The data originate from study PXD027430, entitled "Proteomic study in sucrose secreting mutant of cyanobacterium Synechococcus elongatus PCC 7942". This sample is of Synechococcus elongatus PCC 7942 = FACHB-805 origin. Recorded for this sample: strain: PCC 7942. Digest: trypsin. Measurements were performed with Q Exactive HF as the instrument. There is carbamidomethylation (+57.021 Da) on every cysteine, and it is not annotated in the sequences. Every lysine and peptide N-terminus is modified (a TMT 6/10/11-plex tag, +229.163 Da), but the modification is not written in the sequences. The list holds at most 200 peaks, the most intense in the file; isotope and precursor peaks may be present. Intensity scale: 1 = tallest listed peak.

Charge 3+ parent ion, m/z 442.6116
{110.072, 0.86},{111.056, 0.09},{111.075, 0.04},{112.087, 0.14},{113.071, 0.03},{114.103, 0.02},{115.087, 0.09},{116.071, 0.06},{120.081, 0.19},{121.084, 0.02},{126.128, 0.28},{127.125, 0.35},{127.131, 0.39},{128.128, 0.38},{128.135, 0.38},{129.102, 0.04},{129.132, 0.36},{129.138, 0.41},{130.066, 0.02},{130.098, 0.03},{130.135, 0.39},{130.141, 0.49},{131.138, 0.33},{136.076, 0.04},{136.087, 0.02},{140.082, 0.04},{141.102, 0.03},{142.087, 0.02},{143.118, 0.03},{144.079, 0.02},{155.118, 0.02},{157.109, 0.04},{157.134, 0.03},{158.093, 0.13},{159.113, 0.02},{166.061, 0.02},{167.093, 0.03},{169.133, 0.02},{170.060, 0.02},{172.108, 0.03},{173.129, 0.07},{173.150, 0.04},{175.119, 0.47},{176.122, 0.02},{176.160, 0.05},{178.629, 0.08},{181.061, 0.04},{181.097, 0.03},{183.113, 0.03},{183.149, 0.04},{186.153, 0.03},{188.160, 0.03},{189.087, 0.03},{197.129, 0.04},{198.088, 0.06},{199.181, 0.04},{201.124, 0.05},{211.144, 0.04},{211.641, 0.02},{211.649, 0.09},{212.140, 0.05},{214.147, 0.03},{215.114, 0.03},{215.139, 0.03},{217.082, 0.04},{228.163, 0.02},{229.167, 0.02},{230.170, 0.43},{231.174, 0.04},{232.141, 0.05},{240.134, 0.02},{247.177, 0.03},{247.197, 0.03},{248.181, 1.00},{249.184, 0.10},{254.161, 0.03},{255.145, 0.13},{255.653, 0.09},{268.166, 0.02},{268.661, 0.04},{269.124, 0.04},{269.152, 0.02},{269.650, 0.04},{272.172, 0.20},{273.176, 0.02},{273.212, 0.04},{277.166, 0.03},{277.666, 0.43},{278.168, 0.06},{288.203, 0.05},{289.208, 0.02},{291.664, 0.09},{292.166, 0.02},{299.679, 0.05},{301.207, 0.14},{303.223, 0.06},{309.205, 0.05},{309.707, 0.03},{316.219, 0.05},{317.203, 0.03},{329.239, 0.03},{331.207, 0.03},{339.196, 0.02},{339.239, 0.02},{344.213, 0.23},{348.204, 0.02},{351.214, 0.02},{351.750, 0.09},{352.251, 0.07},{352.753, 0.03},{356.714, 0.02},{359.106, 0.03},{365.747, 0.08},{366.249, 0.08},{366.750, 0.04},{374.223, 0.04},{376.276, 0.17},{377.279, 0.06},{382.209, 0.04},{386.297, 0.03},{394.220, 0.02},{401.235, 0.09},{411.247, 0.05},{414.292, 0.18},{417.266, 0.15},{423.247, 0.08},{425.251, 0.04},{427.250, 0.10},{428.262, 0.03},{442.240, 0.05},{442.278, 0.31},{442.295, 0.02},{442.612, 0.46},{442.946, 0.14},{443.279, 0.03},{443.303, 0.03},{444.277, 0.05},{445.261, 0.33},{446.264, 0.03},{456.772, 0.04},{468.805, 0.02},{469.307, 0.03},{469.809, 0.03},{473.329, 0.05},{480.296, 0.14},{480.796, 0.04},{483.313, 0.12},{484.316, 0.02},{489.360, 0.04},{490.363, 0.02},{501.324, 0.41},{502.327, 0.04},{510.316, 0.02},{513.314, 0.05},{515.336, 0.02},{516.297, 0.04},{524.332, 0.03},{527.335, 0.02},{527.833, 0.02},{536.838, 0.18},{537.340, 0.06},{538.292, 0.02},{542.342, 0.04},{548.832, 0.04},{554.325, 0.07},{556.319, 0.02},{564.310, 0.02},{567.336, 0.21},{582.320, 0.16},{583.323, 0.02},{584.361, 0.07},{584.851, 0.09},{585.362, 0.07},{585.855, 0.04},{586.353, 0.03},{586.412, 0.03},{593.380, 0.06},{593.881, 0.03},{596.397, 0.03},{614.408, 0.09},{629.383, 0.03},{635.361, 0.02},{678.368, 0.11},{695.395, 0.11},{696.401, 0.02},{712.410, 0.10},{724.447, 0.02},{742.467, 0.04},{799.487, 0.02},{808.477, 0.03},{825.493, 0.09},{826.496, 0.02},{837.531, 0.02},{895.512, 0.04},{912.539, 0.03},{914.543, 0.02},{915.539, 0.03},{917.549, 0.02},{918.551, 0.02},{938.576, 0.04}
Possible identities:
1. ALSLQGVRPR [0.99]
Chemical formula: C55[13C]4H105N18[15N]O15; Theoretical neutral mass: 1324.8142 Da; Mass error: -0.9 ppm; Intensity explained: 45%; Cleavages seen: 8 of 9; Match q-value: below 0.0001
Explained peaks: reporter ion at 130.141 | y(1) at 175.119 | p³⁺ at 442.612 | intact tag at 230.170 | b(3) at 501.324 | reporter ion at 129.138 | reporter ion at 130.135 | reporter ion at 127.131 | reporter ion at 128.135 | reporter ion at 128.128 | reporter ion at 129.132 | reporter ion at 127.125 | reporter ion at 131.138 | reporter ion at 126.128 | y(5)-NH3 at 567.336 | y(2) at 272.172 | b(2) at 414.292 | p³⁺ 13C at 442.946 | b(1) at 301.207 | immonium R-NH3 at 112.087 | y(2)-NH3 at 255.145 | y(1)-NH3 at 158.093 | b(3)-H2O at 483.313 | y(6)-NH3 at 695.395 | b(4) at 614.408 | y(5) at 584.361 | y(9)²⁺ at 513.314 | a(3) at 473.329 | y(3)-NH3 at 411.247 | y(8)-NH3 at 895.512 | y(8)²⁺ at 456.772 | a(1) at 273.212 | b(3) 13C at 502.327 | y(1)-H2O at 157.109 | intact tag 13C at 231.174 | b(5) at 742.467 | y(7)-NH3 at 808.477 | b(4)-H2O at 596.397 | a(2) at 386.297 | a(4) at 586.412 | p³⁺ 13C2 at 443.279 | y(8) at 912.539 | y(2)-H2O at 254.161 | y(6)-NH3²⁺ at 348.204 | y(6)-NH3 13C at 696.401 | y(2) 13C at 273.176 | y(1) 13C at 176.122 | y(6)²⁺ at 356.714 | y(4)-NH3 at 510.316 | b(6) at 799.487 | b(3)-H2O 13C at 484.316